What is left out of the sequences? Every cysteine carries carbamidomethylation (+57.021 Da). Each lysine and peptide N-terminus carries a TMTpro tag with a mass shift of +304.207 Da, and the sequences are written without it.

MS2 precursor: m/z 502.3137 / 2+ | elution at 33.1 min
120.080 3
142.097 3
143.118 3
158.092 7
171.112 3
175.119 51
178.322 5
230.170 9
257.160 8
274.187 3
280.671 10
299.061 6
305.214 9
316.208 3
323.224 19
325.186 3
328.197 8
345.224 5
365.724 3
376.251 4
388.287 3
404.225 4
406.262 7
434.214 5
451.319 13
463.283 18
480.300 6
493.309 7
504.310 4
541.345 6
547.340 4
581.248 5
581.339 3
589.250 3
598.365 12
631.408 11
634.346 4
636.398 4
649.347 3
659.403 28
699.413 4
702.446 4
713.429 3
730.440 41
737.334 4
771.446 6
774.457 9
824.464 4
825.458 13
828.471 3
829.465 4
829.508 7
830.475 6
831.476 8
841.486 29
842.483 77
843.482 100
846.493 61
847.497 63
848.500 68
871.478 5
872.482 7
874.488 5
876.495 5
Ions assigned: 175.119: y1, 274.187: y2, 345.224: y3, 541.345: y5, 598.365: y6, 406.262: b1, 463.283: b2, 659.403: b4, 730.440: b5, 829.508: b6, 158.092: y1-NH3, 257.160: y2-NH3, 328.197: y3-NH3, 581.339: y6-NH3, 631.408: a4, 702.446: a5, 493.309: precursor-H2O(2+), 325.186: int GPVA, 305.214: whole tag
Sequence: TGPVAVR - 98%
Modifications: only the fixed ones
Precursor error: -1.8 ppm
Intensity explained: 28%
Cleavages seen: 5 of 6
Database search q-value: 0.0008
Protein: Nuclear pore complex protein Nup205 (NUP205, Q92621)

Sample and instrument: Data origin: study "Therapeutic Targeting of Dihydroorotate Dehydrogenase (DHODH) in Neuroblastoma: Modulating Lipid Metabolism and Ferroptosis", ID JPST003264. Organism of origin: Homo sapiens. The study tests whether the multi-kinase inhibitor Regorafenib acts through DHODH inhibition in neuroblastoma. Proteomes of SK-N-BE(2)C cells treated with Regorafenib or DMSO were compared with DHODH shRNA knockdown and LacZ control cells, three biological replicates each. All samples were multiplexed in one TMTpro 18-plex set and fractionated. The sample: strain: SK-N-BE(2)C; material: cells; medium: DMEM with 10% fetal bovine serum; mixed conditions: Regorafenib vs DMSO vehicle, DHODH shRNA knockdown vs LacZ control; fraction: fraction 7. Proteins were cut into peptides with trypsin. For these measurements the instrument was Orbitrap Fusion Lumos and fragmentation was done by HCD.